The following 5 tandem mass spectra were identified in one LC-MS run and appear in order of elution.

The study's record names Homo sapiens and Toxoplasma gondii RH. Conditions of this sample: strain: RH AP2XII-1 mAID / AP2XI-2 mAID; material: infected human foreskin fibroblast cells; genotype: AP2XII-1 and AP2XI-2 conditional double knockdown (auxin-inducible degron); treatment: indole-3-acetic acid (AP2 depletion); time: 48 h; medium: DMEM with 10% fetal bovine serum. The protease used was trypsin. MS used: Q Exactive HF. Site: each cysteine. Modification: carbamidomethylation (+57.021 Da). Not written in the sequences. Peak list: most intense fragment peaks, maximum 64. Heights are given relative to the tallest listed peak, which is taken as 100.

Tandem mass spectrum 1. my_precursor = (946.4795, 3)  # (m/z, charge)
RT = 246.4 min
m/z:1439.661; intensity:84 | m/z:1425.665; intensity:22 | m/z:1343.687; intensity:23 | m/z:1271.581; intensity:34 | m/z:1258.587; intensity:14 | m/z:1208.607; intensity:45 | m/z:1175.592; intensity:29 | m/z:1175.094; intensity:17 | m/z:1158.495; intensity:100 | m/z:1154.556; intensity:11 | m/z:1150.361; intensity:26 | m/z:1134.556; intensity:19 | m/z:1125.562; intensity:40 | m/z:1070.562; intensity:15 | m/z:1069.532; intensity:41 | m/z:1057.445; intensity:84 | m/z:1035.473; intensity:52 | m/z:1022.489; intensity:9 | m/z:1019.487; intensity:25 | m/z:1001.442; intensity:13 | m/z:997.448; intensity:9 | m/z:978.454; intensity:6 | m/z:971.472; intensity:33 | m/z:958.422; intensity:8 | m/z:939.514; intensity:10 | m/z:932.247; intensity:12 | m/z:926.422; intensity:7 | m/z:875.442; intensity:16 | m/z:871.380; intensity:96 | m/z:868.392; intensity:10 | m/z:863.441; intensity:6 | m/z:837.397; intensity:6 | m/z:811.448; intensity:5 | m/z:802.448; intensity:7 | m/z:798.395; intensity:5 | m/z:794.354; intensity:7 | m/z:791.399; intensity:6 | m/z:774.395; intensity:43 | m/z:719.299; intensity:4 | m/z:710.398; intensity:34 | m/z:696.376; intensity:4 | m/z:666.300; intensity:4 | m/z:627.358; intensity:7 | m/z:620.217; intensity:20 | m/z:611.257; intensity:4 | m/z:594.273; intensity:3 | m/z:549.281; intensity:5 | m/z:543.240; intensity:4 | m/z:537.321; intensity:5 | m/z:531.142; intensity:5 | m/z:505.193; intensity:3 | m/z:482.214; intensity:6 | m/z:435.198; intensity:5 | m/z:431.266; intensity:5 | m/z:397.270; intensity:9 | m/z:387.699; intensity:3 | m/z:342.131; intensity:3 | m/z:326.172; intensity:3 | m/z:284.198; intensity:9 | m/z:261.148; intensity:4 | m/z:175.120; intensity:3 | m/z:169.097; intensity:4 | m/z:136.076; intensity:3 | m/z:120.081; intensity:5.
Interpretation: GLLLFPLDANTGGGTSSTVCTPGAGLM[Oxidation]GR at M+1
Confidence in the match: highly likely, 85%
Other candidates: other (less likely, 15%)
Cleavages seen: 6 of 28
Identified fragments:
m/z:1439.661; intensity:84; ion:unknown | m/z:1425.665; intensity:22; ion:unknown | m/z:1343.687; intensity:23; ion:unknown | m/z:1271.581; intensity:34; ion:unknown | m/z:1258.587; intensity:14; ion:unknown | m/z:1208.607; intensity:45; ion:unknown | m/z:1175.592; intensity:29; ion:unknown | m/z:1175.094; intensity:17; ion:unknown | m/z:1158.495; intensity:100; ion:unknown | m/z:1154.556; intensity:11; ion:unknown | m/z:1150.361; intensity:26; ion:unknown | m/z:1134.556; intensity:19; ion:unknown | m/z:1125.562; intensity:40; ion:unknown | m/z:1070.562; intensity:15; ion:unknown | m/z:1069.532; intensity:41; ion:unknown | m/z:1057.445; intensity:84; ion:unknown | m/z:1035.473; intensity:52; ion:y_10 | m/z:1022.489; intensity:9; ion:unknown | m/z:1019.487; intensity:25; ion:unknown | m/z:1001.442; intensity:13; ion:unknown | m/z:997.448; intensity:9; ion:unknown | m/z:978.454; intensity:6; ion:unknown | m/z:971.472; intensity:33; ion:y_10-CH4SO | m/z:958.422; intensity:8; ion:unknown | m/z:939.514; intensity:10; ion:unknown | m/z:932.247; intensity:12; ion:unknown | m/z:926.422; intensity:7; ion:unknown | m/z:875.442; intensity:16; ion:y_9 | m/z:871.380; intensity:96; ion:unknown | m/z:868.392; intensity:10; ion:unknown | m/z:863.441; intensity:6; ion:unknown | m/z:837.397; intensity:6; ion:unknown | m/z:811.448; intensity:5; ion:y_9-CH4SO | m/z:802.448; intensity:7; ion:unknown | m/z:798.395; intensity:5; ion:unknown | m/z:794.354; intensity:7; ion:unknown | m/z:791.399; intensity:6; ion:unknown | m/z:774.395; intensity:43; ion:y_8 | m/z:719.299; intensity:4; ion:unknown | m/z:710.398; intensity:34; ion:y_8-CH4SO | m/z:696.376; intensity:4; ion:unknown | m/z:666.300; intensity:4; ion:unknown | m/z:627.358; intensity:7; ion:unknown | m/z:620.217; intensity:20; ion:unknown | m/z:611.257; intensity:4; ion:unknown | m/z:594.273; intensity:3; ion:unknown | m/z:549.281; intensity:5; ion:y_5 | m/z:543.240; intensity:4; ion:unknown | m/z:537.321; intensity:5; ion:unknown | m/z:531.142; intensity:5; ion:unknown | m/z:505.193; intensity:3; ion:unknown | m/z:482.214; intensity:6; ion:unknown | m/z:435.198; intensity:5; ion:unknown | m/z:431.266; intensity:5; ion:unknown | m/z:397.270; intensity:9; ion:unknown | m/z:387.699; intensity:3; ion:y_8(2+) | m/z:342.131; intensity:3; ion:unknown | m/z:326.172; intensity:3; ion:unknown | m/z:284.198; intensity:9; ion:b_3 | m/z:261.148; intensity:4; ion:unknown | m/z:175.120; intensity:3; ion:y_1 | m/z:169.097; intensity:4; ion:unknown | m/z:136.076; intensity:3; ion:unknown | m/z:120.081; intensity:5; ion:imm(F).

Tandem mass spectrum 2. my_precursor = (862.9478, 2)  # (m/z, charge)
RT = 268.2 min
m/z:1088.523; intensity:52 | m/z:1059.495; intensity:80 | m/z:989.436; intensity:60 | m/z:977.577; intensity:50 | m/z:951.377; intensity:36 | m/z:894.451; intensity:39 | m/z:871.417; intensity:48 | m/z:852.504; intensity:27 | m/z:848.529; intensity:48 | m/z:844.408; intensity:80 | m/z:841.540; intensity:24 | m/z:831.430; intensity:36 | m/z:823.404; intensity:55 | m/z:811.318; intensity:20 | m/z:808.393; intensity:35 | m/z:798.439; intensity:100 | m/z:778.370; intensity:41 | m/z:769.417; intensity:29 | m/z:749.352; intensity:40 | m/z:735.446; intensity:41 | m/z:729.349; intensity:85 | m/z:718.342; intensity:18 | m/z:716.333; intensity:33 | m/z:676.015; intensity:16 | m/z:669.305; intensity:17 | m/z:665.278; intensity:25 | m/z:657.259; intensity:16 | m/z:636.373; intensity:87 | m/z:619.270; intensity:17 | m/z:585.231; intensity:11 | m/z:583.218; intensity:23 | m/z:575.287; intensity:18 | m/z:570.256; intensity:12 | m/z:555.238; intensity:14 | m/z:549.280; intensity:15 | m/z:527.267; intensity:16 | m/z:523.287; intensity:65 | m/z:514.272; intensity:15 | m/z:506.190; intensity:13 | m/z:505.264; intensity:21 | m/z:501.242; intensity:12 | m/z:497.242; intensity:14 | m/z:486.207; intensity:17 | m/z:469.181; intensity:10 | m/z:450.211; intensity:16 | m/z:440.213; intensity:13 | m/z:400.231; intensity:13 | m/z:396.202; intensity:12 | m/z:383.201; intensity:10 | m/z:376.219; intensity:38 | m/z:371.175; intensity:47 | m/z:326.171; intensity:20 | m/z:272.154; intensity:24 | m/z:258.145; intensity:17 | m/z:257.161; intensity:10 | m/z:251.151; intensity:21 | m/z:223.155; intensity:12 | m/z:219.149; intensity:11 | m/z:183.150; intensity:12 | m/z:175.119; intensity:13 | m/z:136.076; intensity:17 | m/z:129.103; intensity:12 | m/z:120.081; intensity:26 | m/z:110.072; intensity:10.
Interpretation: CPLDNFELVLFTQK at M+1
Confidence in the match: almost certain, 99%
Cleavages seen: 8 of 13
Identified fragments:
m/z:1088.523; intensity:52; ion:b_9 | m/z:1059.495; intensity:80; ion:unknown | m/z:989.436; intensity:60; ion:b_8 | m/z:977.577; intensity:50; ion:y_8 | m/z:951.377; intensity:36; ion:unknown | m/z:894.451; intensity:39; ion:unknown | m/z:871.417; intensity:48; ion:unknown | m/z:852.504; intensity:27; ion:unknown | m/z:848.529; intensity:48; ion:y_7 | m/z:844.408; intensity:80; ion:unknown | m/z:841.540; intensity:24; ion:unknown | m/z:831.430; intensity:36; ion:unknown | m/z:823.404; intensity:55; ion:unknown | m/z:811.318; intensity:20; ion:unknown | m/z:808.393; intensity:35; ion:unknown | m/z:798.439; intensity:100; ion:unknown | m/z:778.370; intensity:41; ion:unknown | m/z:769.417; intensity:29; ion:unknown | m/z:749.352; intensity:40; ion:unknown | m/z:735.446; intensity:41; ion:y_6 | m/z:729.349; intensity:85; ion:unknown | m/z:718.342; intensity:18; ion:unknown | m/z:716.333; intensity:33; ion:internal PLDNFE | m/z:676.015; intensity:16; ion:unknown | m/z:669.305; intensity:17; ion:unknown | m/z:665.278; intensity:25; ion:unknown | m/z:657.259; intensity:16; ion:unknown | m/z:636.373; intensity:87; ion:y_5 | m/z:619.270; intensity:17; ion:unknown | m/z:585.231; intensity:11; ion:unknown | m/z:583.218; intensity:23; ion:b_5-NH3 | m/z:575.287; intensity:18; ion:unknown | m/z:570.256; intensity:12; ion:unknown | m/z:555.238; intensity:14; ion:unknown | m/z:549.280; intensity:15; ion:unknown | m/z:527.267; intensity:16; ion:unknown | m/z:523.287; intensity:65; ion:y_4 | m/z:514.272; intensity:15; ion:unknown | m/z:506.190; intensity:13; ion:internal DNFE | m/z:505.264; intensity:21; ion:unknown | m/z:501.242; intensity:12; ion:unknown | m/z:497.242; intensity:14; ion:unknown | m/z:486.207; intensity:17; ion:b_4 | m/z:469.181; intensity:10; ion:unknown | m/z:450.211; intensity:16; ion:unknown | m/z:440.213; intensity:13; ion:internal PLDN | m/z:400.231; intensity:13; ion:unknown | m/z:396.202; intensity:12; ion:unknown | m/z:383.201; intensity:10; ion:unknown | m/z:376.219; intensity:38; ion:y_3 | m/z:371.175; intensity:47; ion:b_3 | m/z:326.171; intensity:20; ion:internal PLD | m/z:272.154; intensity:24; ion:unknown | m/z:258.145; intensity:17; ion:y_2-NH3 | m/z:257.161; intensity:10; ion:y_2-H2O | m/z:251.151; intensity:21; ion:unknown | m/z:223.155; intensity:12; ion:unknown | m/z:219.149; intensity:11; ion:unknown | m/z:183.150; intensity:12; ion:unknown | m/z:175.119; intensity:13; ion:unknown | m/z:136.076; intensity:17; ion:unknown | m/z:129.103; intensity:12; ion:y_1-H2O | m/z:120.081; intensity:26; ion:imm(F) | m/z:110.072; intensity:10; ion:unknown.

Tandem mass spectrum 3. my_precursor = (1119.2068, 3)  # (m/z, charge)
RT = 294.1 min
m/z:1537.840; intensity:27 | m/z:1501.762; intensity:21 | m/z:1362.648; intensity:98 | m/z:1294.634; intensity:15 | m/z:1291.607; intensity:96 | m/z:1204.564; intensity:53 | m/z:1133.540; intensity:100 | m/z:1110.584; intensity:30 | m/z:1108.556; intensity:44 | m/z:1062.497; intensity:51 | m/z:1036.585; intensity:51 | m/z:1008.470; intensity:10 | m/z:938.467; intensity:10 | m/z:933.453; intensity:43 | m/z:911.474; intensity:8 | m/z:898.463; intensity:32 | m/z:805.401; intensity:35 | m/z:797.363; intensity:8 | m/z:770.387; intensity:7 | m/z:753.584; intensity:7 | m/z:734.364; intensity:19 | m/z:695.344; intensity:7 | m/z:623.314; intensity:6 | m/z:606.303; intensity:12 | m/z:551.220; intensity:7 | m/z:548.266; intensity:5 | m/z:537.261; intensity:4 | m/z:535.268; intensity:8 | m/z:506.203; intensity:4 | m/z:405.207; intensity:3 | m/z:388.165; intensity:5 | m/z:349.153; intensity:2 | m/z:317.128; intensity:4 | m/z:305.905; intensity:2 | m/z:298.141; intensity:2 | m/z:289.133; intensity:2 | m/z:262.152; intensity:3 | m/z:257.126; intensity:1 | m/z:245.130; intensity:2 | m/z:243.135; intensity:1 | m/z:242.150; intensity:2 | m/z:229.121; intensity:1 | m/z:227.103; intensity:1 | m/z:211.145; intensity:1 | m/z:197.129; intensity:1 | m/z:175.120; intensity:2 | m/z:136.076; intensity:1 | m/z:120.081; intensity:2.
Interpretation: NAMAYYGPPVLTADGEIDIASAAEQAQACLSR at M+2
Confidence in the match: highly likely, 90%
Cleavages seen: 13 of 31
Identified fragments:
m/z:1537.840; intensity:27; ion:unknown | m/z:1501.762; intensity:21; ion:unknown | m/z:1362.648; intensity:98; ion:y_13 | m/z:1294.634; intensity:15; ion:unknown | m/z:1291.607; intensity:96; ion:y_12 | m/z:1204.564; intensity:53; ion:unknown | m/z:1133.540; intensity:100; ion:y_10 | m/z:1110.584; intensity:30; ion:unknown | m/z:1108.556; intensity:44; ion:unknown | m/z:1062.497; intensity:51; ion:y_9 | m/z:1036.585; intensity:51; ion:unknown | m/z:1008.470; intensity:10; ion:unknown | m/z:938.467; intensity:10; ion:unknown | m/z:933.453; intensity:43; ion:y_8 | m/z:911.474; intensity:8; ion:unknown | m/z:898.463; intensity:32; ion:unknown | m/z:805.401; intensity:35; ion:y_7 | m/z:797.363; intensity:8; ion:unknown | m/z:770.387; intensity:7; ion:unknown | m/z:753.584; intensity:7; ion:unknown | m/z:734.364; intensity:19; ion:y_6 | m/z:695.344; intensity:7; ion:unknown | m/z:623.314; intensity:6; ion:unknown | m/z:606.303; intensity:12; ion:y_5 | m/z:551.220; intensity:7; ion:unknown | m/z:548.266; intensity:5; ion:unknown | m/z:537.261; intensity:4; ion:unknown | m/z:535.268; intensity:8; ion:y_4 | m/z:506.203; intensity:4; ion:unknown | m/z:405.207; intensity:3; ion:unknown | m/z:388.165; intensity:5; ion:b_4 | m/z:349.153; intensity:2; ion:unknown | m/z:317.128; intensity:4; ion:b_3 | m/z:305.905; intensity:2; ion:unknown | m/z:298.141; intensity:2; ion:unknown | m/z:289.133; intensity:2; ion:a_3 | m/z:262.152; intensity:3; ion:y_2 | m/z:257.126; intensity:1; ion:unknown | m/z:245.130; intensity:2; ion:unknown | m/z:243.135; intensity:1; ion:internal EI | m/z:242.150; intensity:2; ion:unknown | m/z:229.121; intensity:1; ion:internal ID | m/z:227.103; intensity:1; ion:unknown | m/z:211.145; intensity:1; ion:unknown | m/z:197.129; intensity:1; ion:internal PV | m/z:175.120; intensity:2; ion:y_1 | m/z:136.076; intensity:1; ion:imm(Y) | m/z:120.081; intensity:2; ion:unknown.

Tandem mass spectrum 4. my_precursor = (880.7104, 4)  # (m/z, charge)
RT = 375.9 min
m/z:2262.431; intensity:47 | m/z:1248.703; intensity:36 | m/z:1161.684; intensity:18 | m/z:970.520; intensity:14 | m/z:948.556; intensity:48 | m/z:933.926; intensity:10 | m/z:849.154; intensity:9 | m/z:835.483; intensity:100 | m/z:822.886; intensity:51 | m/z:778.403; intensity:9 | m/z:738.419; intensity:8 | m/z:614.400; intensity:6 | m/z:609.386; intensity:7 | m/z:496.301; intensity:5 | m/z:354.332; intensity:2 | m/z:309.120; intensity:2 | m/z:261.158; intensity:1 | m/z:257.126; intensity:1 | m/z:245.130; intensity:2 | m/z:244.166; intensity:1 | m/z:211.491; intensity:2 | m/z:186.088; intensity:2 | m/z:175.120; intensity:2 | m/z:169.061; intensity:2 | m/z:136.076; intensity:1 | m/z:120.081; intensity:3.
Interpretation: GQASAPFSLFQHLPAEDFDIVSNVLPELALHR at M+1
Confidence in the match: highly likely, 90%
Cleavages seen: 10 of 31
Identified fragments:
m/z:2262.431; intensity:47; ion:unknown | m/z:1248.703; intensity:36; ion:y_11 | m/z:1161.684; intensity:18; ion:y_10 | m/z:970.520; intensity:14; ion:unknown | m/z:948.556; intensity:48; ion:y_8 | m/z:933.926; intensity:10; ion:unknown | m/z:849.154; intensity:9; ion:unknown | m/z:835.483; intensity:100; ion:y_7 | m/z:822.886; intensity:51; ion:unknown | m/z:778.403; intensity:9; ion:unknown | m/z:738.419; intensity:8; ion:y_6 | m/z:614.400; intensity:6; ion:unknown | m/z:609.386; intensity:7; ion:y_5 | m/z:496.301; intensity:5; ion:y_4 | m/z:354.332; intensity:2; ion:unknown | m/z:309.120; intensity:2; ion:unknown | m/z:261.158; intensity:1; ion:unknown | m/z:257.126; intensity:1; ion:b_3 | m/z:245.130; intensity:2; ion:internal PF | m/z:244.166; intensity:1; ion:unknown | m/z:211.491; intensity:2; ion:unknown | m/z:186.088; intensity:2; ion:b_2 | m/z:175.120; intensity:2; ion:y_1 | m/z:169.061; intensity:2; ion:b_2-NH3 | m/z:136.076; intensity:1; ion:unknown | m/z:120.081; intensity:3; ion:imm(F).

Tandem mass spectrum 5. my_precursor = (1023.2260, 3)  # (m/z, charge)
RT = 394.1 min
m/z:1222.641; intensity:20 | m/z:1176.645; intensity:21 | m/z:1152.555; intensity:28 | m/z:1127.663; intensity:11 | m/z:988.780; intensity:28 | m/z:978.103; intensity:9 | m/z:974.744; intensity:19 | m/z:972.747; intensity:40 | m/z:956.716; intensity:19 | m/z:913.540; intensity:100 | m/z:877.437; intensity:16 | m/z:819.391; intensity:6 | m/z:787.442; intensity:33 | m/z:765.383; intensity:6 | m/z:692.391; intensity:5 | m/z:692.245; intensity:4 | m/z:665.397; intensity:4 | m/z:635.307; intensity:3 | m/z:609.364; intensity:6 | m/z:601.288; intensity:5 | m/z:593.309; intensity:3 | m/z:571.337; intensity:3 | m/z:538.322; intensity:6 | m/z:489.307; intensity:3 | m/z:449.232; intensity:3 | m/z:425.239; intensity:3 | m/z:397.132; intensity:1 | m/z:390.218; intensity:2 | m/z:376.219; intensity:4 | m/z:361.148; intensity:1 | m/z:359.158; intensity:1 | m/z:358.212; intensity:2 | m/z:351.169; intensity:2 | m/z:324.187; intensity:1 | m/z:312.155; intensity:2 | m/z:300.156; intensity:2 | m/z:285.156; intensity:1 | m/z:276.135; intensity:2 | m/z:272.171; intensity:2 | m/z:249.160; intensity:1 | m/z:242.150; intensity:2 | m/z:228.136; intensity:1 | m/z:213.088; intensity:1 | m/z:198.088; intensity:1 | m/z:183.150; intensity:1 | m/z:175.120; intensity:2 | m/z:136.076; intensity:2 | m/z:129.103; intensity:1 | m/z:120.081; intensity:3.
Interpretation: YLKDDELFQLLNVAYNTIPDVLLATGK at M+1
Confidence in the match: highly likely, 85%
Other candidates: other (less likely, 15%)
Cleavages seen: 7 of 26
Identified fragments:
m/z:1222.641; intensity:20; ion:unknown | m/z:1176.645; intensity:21; ion:unknown | m/z:1152.555; intensity:28; ion:b_9 | m/z:1127.663; intensity:11; ion:y_11 | m/z:988.780; intensity:28; ion:unknown | m/z:978.103; intensity:9; ion:unknown | m/z:974.744; intensity:19; ion:unknown | m/z:972.747; intensity:40; ion:unknown | m/z:956.716; intensity:19; ion:unknown | m/z:913.540; intensity:100; ion:y_9 | m/z:877.437; intensity:16; ion:b_7 | m/z:819.391; intensity:6; ion:unknown | m/z:787.442; intensity:33; ion:unknown | m/z:765.383; intensity:6; ion:unknown | m/z:692.391; intensity:5; ion:unknown | m/z:692.245; intensity:4; ion:unknown | m/z:665.397; intensity:4; ion:unknown | m/z:635.307; intensity:3; ion:b_5 | m/z:609.364; intensity:6; ion:internal PDVLLA | m/z:601.288; intensity:5; ion:unknown | m/z:593.309; intensity:3; ion:unknown | m/z:571.337; intensity:3; ion:unknown | m/z:538.322; intensity:6; ion:unknown | m/z:489.307; intensity:3; ion:y_5 | m/z:449.232; intensity:3; ion:unknown | m/z:425.239; intensity:3; ion:internal IPDV | m/z:397.132; intensity:1; ion:unknown | m/z:390.218; intensity:2; ion:unknown | m/z:376.219; intensity:4; ion:y_4 | m/z:361.148; intensity:1; ion:unknown | m/z:359.158; intensity:1; ion:internal KDD | m/z:358.212; intensity:2; ion:y_4-H2O | m/z:351.169; intensity:2; ion:unknown | m/z:324.187; intensity:1; ion:unknown | m/z:312.155; intensity:2; ion:internal PDV | m/z:300.156; intensity:2; ion:unknown | m/z:285.156; intensity:1; ion:internal NVA | m/z:276.135; intensity:2; ion:unknown | m/z:272.171; intensity:2; ion:unknown | m/z:249.160; intensity:1; ion:a_2 | m/z:242.150; intensity:2; ion:unknown | m/z:228.136; intensity:1; ion:unknown | m/z:213.088; intensity:1; ion:unknown | m/z:198.088; intensity:1; ion:unknown | m/z:183.150; intensity:1; ion:unknown | m/z:175.120; intensity:2; ion:unknown | m/z:136.076; intensity:2; ion:imm(Y) | m/z:129.103; intensity:1; ion:y_1-H2O | m/z:120.081; intensity:3; ion:imm(F).